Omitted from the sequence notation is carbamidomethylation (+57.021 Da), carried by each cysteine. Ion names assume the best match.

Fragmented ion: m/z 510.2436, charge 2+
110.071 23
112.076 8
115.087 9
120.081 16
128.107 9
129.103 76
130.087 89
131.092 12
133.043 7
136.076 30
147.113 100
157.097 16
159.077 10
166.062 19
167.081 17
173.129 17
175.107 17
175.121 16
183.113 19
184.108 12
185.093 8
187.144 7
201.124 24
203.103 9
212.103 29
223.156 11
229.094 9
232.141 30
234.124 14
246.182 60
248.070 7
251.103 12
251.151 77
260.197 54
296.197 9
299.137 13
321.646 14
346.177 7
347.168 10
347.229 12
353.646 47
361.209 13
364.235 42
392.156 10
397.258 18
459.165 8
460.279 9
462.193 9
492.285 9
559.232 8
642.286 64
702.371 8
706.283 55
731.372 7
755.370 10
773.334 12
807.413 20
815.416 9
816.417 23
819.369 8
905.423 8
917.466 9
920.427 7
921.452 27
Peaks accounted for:
175.121	y(1)
347.168	y(3)
462.193	y(4)
706.283	y(6)
353.646	y(6)++
819.369	y(7)
201.124	b(2)
642.286	y(6)-CH4SO
321.646	y(6)-CH4SO++
755.370	y(7)-CH4SO
183.113	b(2)-H2O
296.197	b(3)-H2O
173.129	a(2)
Rank 1: VTIPM[Oxidation]DGDR 0.99
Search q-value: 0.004
Neutral mass: 1018.473 Da

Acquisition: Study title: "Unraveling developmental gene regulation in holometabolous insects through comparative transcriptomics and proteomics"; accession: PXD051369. This one is from Bombyx mori. Sample conditions: material: whole animal; time: pupa, day 3 post-pupation; stage: pupa. Digest: trypsin. The measurements used Orbitrap Exploris 480 as the mass spectrometer and HCD for fragmentation.